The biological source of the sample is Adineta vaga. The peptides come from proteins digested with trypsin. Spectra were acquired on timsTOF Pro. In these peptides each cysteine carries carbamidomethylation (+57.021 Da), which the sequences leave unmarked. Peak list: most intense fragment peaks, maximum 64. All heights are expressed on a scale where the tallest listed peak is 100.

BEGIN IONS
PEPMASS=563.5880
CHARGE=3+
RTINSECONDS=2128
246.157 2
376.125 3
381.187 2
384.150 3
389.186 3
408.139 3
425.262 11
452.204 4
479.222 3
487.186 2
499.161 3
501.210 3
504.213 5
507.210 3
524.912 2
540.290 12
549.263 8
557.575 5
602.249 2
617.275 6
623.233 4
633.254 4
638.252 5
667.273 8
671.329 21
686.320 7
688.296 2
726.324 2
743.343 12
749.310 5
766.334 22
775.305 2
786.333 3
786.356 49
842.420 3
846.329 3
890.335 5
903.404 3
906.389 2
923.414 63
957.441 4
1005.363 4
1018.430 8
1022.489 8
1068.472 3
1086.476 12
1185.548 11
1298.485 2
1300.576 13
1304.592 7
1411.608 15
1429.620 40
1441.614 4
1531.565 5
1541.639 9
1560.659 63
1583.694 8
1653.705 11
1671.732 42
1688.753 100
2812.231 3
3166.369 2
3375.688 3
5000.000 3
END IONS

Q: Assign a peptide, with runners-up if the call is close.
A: KMEDYVHDMDHIR, probability 0.99

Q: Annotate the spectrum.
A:
389.19	b3
408.14	int EDY
425.26	y3
452.20	b7++
487.19	b4-NH3
499.16	int HDMD
501.21	b8-NH3++
504.21	b4
507.21	int EDYV
540.29	y4
667.27	b5
671.33	y5
786.36	y6
903.40	b7
906.39	y7-NH3
923.41	y7
1018.43	b8
1022.49	y8
1185.55	y9
1300.58	y10
1411.61	y11-H2O
1429.62	y11
1560.66	y12
1688.75	p

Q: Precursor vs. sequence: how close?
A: Compared with the calculated m/z (563.5888), the error amounts to -1.5 ppm.

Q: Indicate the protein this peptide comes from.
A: EF-hand domain-containing protein (EDS130_LOCUS27507, A0A816BU54, Adineta ricciae), residues 38 to 50.